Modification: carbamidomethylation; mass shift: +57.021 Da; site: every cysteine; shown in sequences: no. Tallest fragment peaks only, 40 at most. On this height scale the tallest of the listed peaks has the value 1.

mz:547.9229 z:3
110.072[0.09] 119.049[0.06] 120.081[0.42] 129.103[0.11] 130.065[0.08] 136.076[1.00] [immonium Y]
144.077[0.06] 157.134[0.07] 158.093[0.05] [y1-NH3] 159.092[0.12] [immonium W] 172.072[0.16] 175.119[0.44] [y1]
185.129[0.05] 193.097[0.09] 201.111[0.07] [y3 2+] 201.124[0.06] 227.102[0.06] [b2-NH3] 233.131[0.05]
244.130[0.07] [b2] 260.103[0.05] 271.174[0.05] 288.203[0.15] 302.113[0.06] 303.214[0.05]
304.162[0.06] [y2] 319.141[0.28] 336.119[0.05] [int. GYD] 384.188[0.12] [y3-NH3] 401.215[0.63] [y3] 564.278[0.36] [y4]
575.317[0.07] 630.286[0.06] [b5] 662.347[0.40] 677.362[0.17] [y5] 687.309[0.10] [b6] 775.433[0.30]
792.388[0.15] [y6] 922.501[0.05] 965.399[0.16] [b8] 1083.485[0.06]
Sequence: KDEAWGYDLYPER
Confidence: 99%
Modified residues: none
Molecular formula: C75H104N18O24
Mass error: -0.1 ppm
Intensity explained: 57%
Cleavages seen: 9 of 12
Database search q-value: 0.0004
Observed mass: 1640.747 Da
Stretches of unproven order: K1-D2, E3-W5

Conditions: Species in the dataset: Spodoptera frugiperda and Trichoplusia ni. Cleaved with trypsin. Fragment peaks have been charge-reduced to 1+ wherever their charge could be determined.